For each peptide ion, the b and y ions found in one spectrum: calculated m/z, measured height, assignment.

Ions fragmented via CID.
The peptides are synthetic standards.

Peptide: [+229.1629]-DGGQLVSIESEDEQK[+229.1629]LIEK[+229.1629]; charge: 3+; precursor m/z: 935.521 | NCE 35
• 1919.074, 2% "y12"
• 1805.990, 7% "y11"
• 1716.812, 10% "b14"
• 1676.947, 10% "y10"
• 1589.915, 14% "y9"
• 1588.754, 19% "b13"
• 1460.872, 55% "y8"
• 1459.711, 83% "b12"
• 1345.846, 19% "y7"
• 1344.684, 17% "b11"
• 1230.683, 48% "y18++"
• 1216.803, 14% "y6"
• 1215.642, 100% "b10"
• 1202.173, 17% "y17++"
• 1150.623, 38% "b17++"
• 1128.610, 50% "b9"
• 1109.633, 26% "y15++"
• 1094.081, 43% "b16++"
• 1088.744, 14% "y5"
• 1053.091, 31% "y14++"
• 1037.539, 50% "b15++"
• 1003.557, 79% "y13++"
• 960.041, 17% "y12++"
• 903.498, 24% "y11++"
• 731.486, 40% "y4"
• 618.402, 5% "y3"
• 587.299, 5% "b4"
• 505.318, 2% "y2"
• 459.240, 10% "b3"
• 376.276, 2% "y1"

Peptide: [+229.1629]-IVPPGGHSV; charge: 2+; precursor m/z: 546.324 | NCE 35
• 887.530, 3% "b7"
• 750.471, 23% "b6"
• 749.394, 4% "y8"
• 693.450, 5% "b5"
• 650.326, 16% "y7"
• 539.375, 3% "b3"
• 487.785, 100% "b8++"
• 456.220, 1% "y5"
• 444.269, 60% "b7++"
• 442.323, 23% "b2"
• 399.199, 1% "y4"
• 343.254, 5% "b1"
• 342.177, 3% "y3"

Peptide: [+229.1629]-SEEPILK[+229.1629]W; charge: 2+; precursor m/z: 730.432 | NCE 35
• 1143.661, 10% "y7"
• 1014.619, 23% "y6"
• 898.508, 24% "b6"
• 885.576, 100% "y5"
• 788.523, 5% "y4"
• 785.424, 24% "b5"
• 675.439, 28% "y3"
• 672.340, 9% "b4"
• 628.387, 76% "b7++"
• 575.287, 85% "b3"
• 572.334, 2% "y7++"
• 562.355, 34% "y2"
• 446.245, 44% "b2"
• 317.202, 13% "b1"

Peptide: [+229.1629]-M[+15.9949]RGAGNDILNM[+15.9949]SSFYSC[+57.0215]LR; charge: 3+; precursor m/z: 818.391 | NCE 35
• 1506.708, 25% "y12"
• 1019.461, 50% "y8"
• 947.457, 25% "b7"
• 932.429, 25% "y7"
• 845.397, 25% "y6"
• 761.371, 25% "b12++"
• 717.855, 25% "b11++"
• 698.329, 25% "y5"
• 587.316, 50% "b9++"
• 530.774, 25% "b8++"
• 474.232, 100% "b7++"

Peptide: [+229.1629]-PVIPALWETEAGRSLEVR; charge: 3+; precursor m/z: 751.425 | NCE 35
• 1365.762, 2% "b10"
• 1135.671, 2% "b8"
• 1039.578, 19% "b17++"
• 1016.548, 2% "y9"
• 1006.629, 4% "b7"
• 990.044, 100% "b16++"
• 963.526, 4% "y17++"
• 925.522, 6% "b15++"
• 913.992, 10% "y16++"
• 887.506, 3% "y8"
• 868.980, 2% "b14++"
• 857.450, 15% "y15++"
• 825.464, 8% "b13++"
• 820.549, 8% "b6"
• 816.469, 1% "y7"
• 808.923, 3% "y14++"
• 773.405, 1% "y13++"
• 759.447, 1% "y6"
• 716.863, 15% "y12++"
• 707.465, 10% "b5"
• 636.428, 3% "b4"
• 603.346, 5% "y5"
• 559.302, 9% "y10++"
• 539.375, 11% "b3"
• 516.314, 1% "y4"
• 508.778, 1% "y9++"
• 444.257, 7% "y8++"
• 426.291, 6% "b2"
• 274.187, 18% "y2"

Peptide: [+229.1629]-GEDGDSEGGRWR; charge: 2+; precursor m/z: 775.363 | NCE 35
• 1375.608, 7% "b11"
• 1189.528, 2% "b10"
• 1134.492, 6% "y10"
• 1033.427, 2% "b9"
• 1019.465, 48% "y9"
• 976.406, 2% "b8"
• 962.444, 1% "y8"
• 919.384, 14% "b7"
• 847.417, 85% "y7"
• 790.342, 2% "b6"
• 760.385, 10% "y6"
• 703.310, 87% "b5"
• 688.307, 25% "b11++"
• 632.271, 8% "y11++"
• 631.342, 17% "y5"
• 595.268, 5% "b10++"
• 588.283, 6% "b4"
• 574.321, 4% "y4"
• 567.750, 3% "y10++"
• 531.261, 100% "b3"
• 517.299, 2% "y3"
• 510.236, 8% "y9++"
• 424.212, 3% "y7++"
• 416.234, 10% "b2"
• 361.198, 6% "y2"
• 287.192, 1% "b1"

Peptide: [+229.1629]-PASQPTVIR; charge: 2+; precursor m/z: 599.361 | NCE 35
• 1023.604, 59% "b8"
• 910.520, 62% "b7"
• 871.500, 25% "y8"
• 811.451, 32% "b6"
• 800.462, 45% "y7"
• 713.430, 16% "y6"
• 710.403, 4% "b5"
• 613.351, 100% "b4"
• 488.319, 4% "y4"
• 485.292, 29% "b3"
• 400.735, 2% "y7++"
• 398.260, 38% "b2"
• 387.271, 5% "y3"
• 327.223, 3% "b1"
• 288.203, 6% "y2"
• 175.119, 16% "y1"

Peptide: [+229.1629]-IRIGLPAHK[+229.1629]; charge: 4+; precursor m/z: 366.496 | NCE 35
• 584.372, 1% "y3"
• 544.351, 1% "b8++"
• 513.335, 8% "y2"
• 482.811, 5% "y7++"
• 475.821, 100% "b7++"
• 440.303, 20% "b6++"
• 426.269, 6% "y6++"
• 397.758, 1% "y5++"
• 391.776, 30% "b5++"
• 376.276, 56% "y1"
• 343.254, 1% "b1"
• 341.216, 9% "y4++"
• 335.234, 2% "b4++"
• 257.171, 48% "y2++"
• 250.181, 5% "b2++"

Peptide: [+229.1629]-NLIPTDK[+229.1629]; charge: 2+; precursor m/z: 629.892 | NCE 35
• 915.571, 5% "y6"
• 883.509, 22% "b6"
• 802.487, 15% "y5"
• 689.403, 100% "y4"
• 592.350, 2% "y3"
• 570.381, 73% "b3"
• 491.303, 3% "y2"
• 458.289, 9% "y6++"
• 457.297, 48% "b2"
• 376.276, 40% "y1"
• 345.205, 2% "y4++"
• 344.213, 16% "b1"

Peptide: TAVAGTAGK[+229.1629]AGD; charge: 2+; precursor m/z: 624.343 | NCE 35
• 986.583, 4% "b9"
• 976.526, 17% "y9"
• 905.489, 45% "y8"
• 848.468, 18% "y7"
• 747.420, 43% "y6"
• 676.383, 100% "y5"
• 629.325, 2% "b8"
• 619.361, 5% "y4"
• 573.819, 10% "y11++"
• 572.304, 28% "b7"
• 557.825, 28% "b11++"
• 538.301, 45% "y10++"
• 529.314, 80% "b10++"
• 501.267, 14% "b6"
• 493.795, 83% "b9++"
• 488.767, 33% "y9++"
• 453.248, 7% "y8++"
• 424.737, 2% "y7++"
• 400.219, 5% "b5"
• 374.214, 1% "y6++"
• 343.198, 13% "b4"
• 272.160, 11% "b3"
• 262.103, 2% "y3"

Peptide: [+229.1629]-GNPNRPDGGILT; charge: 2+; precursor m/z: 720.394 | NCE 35
• 1207.638, 4% "b10"
• 1153.596, 2% "y11"
• 1094.554, 1% "b9"
• 1039.553, 11% "y10"
• 980.511, 4% "b7"
• 828.457, 2% "y8"
• 768.431, 7% "b5"
• 672.356, 5% "y7"
• 660.865, 48% "b11++"
• 612.330, 4% "b4"
• 604.323, 25% "b10++"
• 547.781, 9% "b9++"
• 519.270, 4% "b8++"
• 498.287, 1% "b3"
• 490.759, 100% "b7++"
• 433.246, 1% "b6++"
• 401.235, 12% "b2"
• 287.192, 3% "b1"

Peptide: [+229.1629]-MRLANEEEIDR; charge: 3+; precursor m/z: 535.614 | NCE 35
• 790.358, 1% "y6"
• 715.861, 100% "b10++"
• 661.315, 4% "y5"
• 658.348, 4% "b9++"
• 601.805, 17% "b8++"
• 517.312, 1% "b2"
• 472.763, 8% "b6++"
• 408.242, 2% "b5++"
• 403.230, 4% "y3"
• 259.160, 1% "b2++"
• 175.119, 10% "y1"